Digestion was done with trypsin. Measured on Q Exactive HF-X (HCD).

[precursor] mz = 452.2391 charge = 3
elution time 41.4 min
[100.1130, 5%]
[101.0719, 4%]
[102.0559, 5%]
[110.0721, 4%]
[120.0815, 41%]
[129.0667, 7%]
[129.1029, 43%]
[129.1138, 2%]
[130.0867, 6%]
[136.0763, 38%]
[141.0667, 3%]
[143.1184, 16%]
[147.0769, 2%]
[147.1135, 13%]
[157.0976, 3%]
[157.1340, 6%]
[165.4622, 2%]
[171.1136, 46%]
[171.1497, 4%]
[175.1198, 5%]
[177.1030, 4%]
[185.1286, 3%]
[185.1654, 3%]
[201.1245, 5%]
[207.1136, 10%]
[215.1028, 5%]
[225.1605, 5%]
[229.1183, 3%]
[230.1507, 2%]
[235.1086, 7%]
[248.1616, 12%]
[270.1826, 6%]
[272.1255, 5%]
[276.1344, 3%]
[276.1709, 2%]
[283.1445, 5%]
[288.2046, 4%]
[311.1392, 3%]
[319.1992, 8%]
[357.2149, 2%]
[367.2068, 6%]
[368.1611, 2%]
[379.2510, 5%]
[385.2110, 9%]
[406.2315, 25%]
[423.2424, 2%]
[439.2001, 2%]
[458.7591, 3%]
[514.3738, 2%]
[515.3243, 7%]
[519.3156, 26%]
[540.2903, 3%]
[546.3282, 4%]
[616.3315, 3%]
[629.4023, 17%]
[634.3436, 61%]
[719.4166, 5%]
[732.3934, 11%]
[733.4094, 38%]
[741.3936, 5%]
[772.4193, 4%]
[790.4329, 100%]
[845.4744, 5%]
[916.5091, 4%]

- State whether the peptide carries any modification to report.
  No reportable modification.

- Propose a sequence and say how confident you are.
  AGFYALGEGDKVK (99%)

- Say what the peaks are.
  y1-H2O: 129.1029
imm F: 120.0815
imm Y: 136.0763
y1: 147.1135
y7: 732.3934
b2: 129.0667
y1-NH3: 130.0867
y8: 845.4744
imm E: 102.0559
a2: 101.0719
y5: 546.3282
y9: 916.5091
y10 2+: 540.2903
y9 2+: 458.7591
b3: 276.1344
y8 2+: 423.2424
b4: 439.2001
internal GFY: 368.1611
Probably mixed in: LGVDISATK (2+), giving b2 171.1136, y2 248.1616, b3 270.1826, y3 319.1992, b4 385.2110, y4 406.2315, y5 519.3156, y6 634.3436, y7 733.4094, y8 790.4329